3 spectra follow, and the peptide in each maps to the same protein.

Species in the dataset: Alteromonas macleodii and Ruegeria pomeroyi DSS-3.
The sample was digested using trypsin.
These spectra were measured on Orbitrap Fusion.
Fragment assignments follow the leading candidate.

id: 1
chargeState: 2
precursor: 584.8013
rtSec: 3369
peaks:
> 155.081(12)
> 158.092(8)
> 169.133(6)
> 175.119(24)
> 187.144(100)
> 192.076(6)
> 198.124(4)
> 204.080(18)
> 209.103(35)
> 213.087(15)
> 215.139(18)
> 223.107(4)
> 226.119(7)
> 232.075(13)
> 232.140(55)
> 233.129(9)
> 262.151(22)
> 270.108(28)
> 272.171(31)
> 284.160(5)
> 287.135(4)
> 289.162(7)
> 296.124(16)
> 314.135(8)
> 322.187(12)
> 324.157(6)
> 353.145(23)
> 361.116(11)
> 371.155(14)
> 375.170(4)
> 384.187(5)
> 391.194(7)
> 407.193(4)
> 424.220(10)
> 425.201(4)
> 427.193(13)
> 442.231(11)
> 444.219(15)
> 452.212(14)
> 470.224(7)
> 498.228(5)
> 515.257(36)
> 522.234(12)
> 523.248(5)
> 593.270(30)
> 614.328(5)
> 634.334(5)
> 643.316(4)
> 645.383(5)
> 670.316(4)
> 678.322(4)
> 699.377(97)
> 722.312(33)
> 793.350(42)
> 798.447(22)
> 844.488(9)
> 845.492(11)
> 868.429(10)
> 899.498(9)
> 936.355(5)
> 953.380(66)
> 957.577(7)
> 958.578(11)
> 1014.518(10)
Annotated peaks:
155.081: b2
158.092: y1-17
175.119: y1
232.140: y2
270.108: b3
296.124: int(PDT-18)
314.135: int(PDT)
353.145: b4-18
371.155: b4
427.193: y4-17
442.231: a5
444.219: y4
452.212: b5-18
470.224: b5
498.228: y5-17
515.257: y5
699.377: y7
798.447: y8
899.498: y9
1014.518: y10
Best candidate: GPDTVIAAPDGR - secure, 99%
Likely co-fragmented peptide: TLC(+57.02)AEAMESR, charge 2, m/z 584.26; its peaks: b2 215.139, y2 262.151, b3 375.170, y3 391.194, y4 522.234, y5 593.270, y6 722.312, y7 793.350, y8 953.380

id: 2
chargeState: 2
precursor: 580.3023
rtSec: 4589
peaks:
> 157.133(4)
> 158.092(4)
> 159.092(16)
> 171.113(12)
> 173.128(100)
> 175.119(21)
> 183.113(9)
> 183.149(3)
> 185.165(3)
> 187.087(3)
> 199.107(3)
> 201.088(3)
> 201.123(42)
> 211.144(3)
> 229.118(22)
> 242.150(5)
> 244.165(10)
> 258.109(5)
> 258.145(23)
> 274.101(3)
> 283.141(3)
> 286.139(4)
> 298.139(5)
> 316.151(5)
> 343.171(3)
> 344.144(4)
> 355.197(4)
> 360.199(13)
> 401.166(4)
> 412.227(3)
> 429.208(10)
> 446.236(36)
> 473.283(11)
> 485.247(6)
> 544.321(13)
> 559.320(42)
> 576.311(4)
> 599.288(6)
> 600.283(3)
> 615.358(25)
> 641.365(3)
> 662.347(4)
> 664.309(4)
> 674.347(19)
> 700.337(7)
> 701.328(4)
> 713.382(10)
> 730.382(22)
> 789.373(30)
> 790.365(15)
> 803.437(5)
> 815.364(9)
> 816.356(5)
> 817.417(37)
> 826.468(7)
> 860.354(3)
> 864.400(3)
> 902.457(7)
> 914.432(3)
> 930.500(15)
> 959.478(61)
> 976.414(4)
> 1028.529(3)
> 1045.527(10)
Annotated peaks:
158.092: y1-17
171.113: int(IG)
173.128: a2
175.119: y1
183.113: b2-18
183.149: int(LP-28)
201.123: b2
211.144: int(LP)
229.118: int(LD)
258.145: b3
286.139: int(GLD)
344.144: int(LDD)
401.166: int(GLDD)
429.208: y4-17
446.236: y4
559.320: y5
674.347: y6
789.373: y7
902.457: y8
959.478: y9
Best candidate: SIGLDDLPSSR - secure, 99%

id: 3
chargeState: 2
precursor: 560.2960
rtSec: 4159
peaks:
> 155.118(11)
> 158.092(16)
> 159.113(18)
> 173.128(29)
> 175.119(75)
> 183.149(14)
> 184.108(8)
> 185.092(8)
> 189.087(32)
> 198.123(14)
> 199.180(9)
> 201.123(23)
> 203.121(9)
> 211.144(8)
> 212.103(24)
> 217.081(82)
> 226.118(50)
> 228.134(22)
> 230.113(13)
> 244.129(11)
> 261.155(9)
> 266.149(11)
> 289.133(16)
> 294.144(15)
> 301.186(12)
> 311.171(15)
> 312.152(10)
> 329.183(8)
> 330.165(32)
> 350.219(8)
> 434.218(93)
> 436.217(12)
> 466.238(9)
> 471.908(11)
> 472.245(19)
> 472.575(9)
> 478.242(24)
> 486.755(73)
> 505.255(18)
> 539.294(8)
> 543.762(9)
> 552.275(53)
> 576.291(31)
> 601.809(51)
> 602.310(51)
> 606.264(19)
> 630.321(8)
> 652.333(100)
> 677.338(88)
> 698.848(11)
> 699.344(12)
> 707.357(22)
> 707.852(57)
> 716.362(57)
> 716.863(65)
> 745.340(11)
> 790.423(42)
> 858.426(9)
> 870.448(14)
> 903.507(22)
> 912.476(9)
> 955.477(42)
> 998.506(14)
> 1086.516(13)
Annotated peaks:
158.092: y1-17
175.119: y1
189.087: a2
217.081: b2
226.118: int(TAA-18)
244.129: int(TAA)
289.133: y2-17
312.152: b3-18
330.165: b3
434.218: y3
505.255: y4
576.291: y5
677.338: y6
790.423: y7
903.507: y8
Best candidate: SELLTAAQMR - secure, 99%

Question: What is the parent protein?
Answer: Bifunctional NAD(P)H-hydrate repair enzyme (nnrD, Q5LR39, Ruegeria pomeroyi).

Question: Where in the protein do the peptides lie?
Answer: SELLTAAQMR (13-22), SIGLDDLPSSR (253-263), GPDTVIAAPDGR (467-478).

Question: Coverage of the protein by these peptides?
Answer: Sequence coverage is 6% (33 of 556 residues).